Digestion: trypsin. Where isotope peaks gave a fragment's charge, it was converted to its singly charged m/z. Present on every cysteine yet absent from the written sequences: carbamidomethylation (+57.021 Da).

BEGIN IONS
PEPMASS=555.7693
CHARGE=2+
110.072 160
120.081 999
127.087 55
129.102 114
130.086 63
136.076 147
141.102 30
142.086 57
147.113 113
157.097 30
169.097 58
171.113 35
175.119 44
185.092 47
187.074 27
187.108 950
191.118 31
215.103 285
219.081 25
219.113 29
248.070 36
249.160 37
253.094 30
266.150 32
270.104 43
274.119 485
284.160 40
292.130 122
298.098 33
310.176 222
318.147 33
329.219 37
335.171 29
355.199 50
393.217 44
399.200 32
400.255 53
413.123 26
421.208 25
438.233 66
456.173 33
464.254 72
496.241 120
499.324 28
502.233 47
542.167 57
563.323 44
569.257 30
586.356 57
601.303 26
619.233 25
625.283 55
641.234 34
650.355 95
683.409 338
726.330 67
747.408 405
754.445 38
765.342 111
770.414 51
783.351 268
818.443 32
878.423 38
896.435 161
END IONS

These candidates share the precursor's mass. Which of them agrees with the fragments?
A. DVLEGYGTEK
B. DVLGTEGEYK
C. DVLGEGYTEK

Answer: B
Matched b and y ion counts: 4 for A, 8 for B and 5 for C.

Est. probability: 0.99
Assigned peaks:
  129.102 y(1)-H2O
  130.086 y(1)-NH3
  136.076 Imm-Y
  147.113 y(1)
  187.108 a(2)
  215.103 b(2)
  310.176 y(2)
  421.208 y(3)-H2O
  496.241 y(4)
  625.283 y(5)
  726.330 y(6)
  765.342 y(7)-H2O
  783.351 y(7)
  878.423 y(8)-H2O
  896.435 y(8)